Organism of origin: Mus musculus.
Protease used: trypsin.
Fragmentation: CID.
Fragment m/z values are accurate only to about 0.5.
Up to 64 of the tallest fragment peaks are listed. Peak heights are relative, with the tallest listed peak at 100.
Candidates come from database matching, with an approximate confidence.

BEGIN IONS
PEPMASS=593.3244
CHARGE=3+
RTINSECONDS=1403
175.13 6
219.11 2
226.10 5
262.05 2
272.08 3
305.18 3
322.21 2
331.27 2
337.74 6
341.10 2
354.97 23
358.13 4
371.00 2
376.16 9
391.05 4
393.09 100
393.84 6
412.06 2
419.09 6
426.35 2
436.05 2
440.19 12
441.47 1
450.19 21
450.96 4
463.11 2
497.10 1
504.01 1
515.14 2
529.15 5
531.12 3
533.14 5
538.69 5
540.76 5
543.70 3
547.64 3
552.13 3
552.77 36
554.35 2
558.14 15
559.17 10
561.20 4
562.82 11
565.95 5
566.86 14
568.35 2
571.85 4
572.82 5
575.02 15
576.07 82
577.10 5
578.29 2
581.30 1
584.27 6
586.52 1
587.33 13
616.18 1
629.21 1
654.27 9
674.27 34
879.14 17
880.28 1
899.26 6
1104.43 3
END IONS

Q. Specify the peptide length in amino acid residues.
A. It has 12 residues.

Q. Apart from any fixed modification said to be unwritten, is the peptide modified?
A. Affirmative: a TMT 6/10/11-plex tag on the N-terminus and a TMT 6/10/11-plex tag on K12.

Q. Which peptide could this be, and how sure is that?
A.
1. (tmt)-GHETPQPQPNSK(tmt), confident

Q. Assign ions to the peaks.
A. {"y4++": 337.74, "y1-H2O": 358.13, "y1": 376.16, "b6++": 440.19, "y6++": 450.19, "b8-H2O++": 543.70, "b8++": 552.77, "y8++": 562.82, "precursor-H2O+++": 587.33, "b4": 654.27, "y4": 674.27, "y6": 899.26, "b8": 1104.43}

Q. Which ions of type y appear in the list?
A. y1, y4, y6 and y8.